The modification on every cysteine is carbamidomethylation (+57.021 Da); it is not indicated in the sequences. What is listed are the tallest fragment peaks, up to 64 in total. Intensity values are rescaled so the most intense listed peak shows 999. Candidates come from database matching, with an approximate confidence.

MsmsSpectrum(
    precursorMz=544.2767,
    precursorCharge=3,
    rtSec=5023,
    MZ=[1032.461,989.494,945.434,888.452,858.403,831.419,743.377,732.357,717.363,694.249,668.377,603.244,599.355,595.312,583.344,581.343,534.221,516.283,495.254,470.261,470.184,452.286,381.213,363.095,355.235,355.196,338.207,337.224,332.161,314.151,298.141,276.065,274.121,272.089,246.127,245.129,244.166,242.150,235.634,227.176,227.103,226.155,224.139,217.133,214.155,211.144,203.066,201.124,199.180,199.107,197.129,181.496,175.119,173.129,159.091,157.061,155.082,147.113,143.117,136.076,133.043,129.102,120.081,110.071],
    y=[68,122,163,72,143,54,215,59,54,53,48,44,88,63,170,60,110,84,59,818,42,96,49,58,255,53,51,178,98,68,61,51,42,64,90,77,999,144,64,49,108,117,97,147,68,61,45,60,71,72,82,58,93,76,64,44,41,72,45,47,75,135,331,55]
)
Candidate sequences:
#1 QLLPFSSDCLPEPK	99%
Mods: only the fixed ones
Chemical formula: C73H115N17O23S
Intensity explained: 80%
Source protein: Transmembrane protein (TGME49_311230, A0A125YPQ0)
Position in protein: 3601-3614
Observed mass: 1629.808 Da
Residues whose order the peaks leave open: Q1-L2, P11-E12
Fragment matches: 120.08: imm F | 129.10: y1-H2O | 133.04: imm C(cam) | 147.11: y1 | 199.11: internal-PE-CO | 199.18: internal-LL-CO | 203.07: internal-SD | 211.14: internal-LP | 214.16: a2 | 217.13: internal-PF-CO | 224.14: b2-H2O | 226.16: y2-H2O | 227.10: internal-PE | 227.18: internal-LL | 235.63: y4++ | 242.15: b2 | 244.17: y2 | 245.13: internal-PF | 246.13: internal-CL-CO | 274.12: internal-CL | 276.07: internal-DC | 314.15: internal-PFS-H2O | 332.16: internal-PFS | 337.22: b3-H2O | 338.21: b3-NH3 | 355.20: y3-H2O | 355.24: b3 | 363.10: internal-SDC | 452.29: b4 | 470.26: y4 | 534.22: internal-PFSSD | 581.34: b5-H2O | 583.34: y5 | 599.36: b5 | 668.38: b6-H2O | 694.25: internal-PFSSDC | 743.38: y6 | 858.40: y7 | 888.45: b8 | 945.43: y8 | 1032.46: y9

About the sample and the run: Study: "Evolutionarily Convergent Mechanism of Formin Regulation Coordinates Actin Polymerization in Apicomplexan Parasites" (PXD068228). Derived from Toxoplasma gondii ME49. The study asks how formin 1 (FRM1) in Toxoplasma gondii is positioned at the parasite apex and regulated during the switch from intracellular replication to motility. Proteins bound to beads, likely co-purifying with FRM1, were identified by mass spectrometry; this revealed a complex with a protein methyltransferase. Sample details: strain: ME49; extract: in-gel tryptic digest. Cleavage enzyme: trypsin. Spectra were acquired on Orbitrap Eclipse.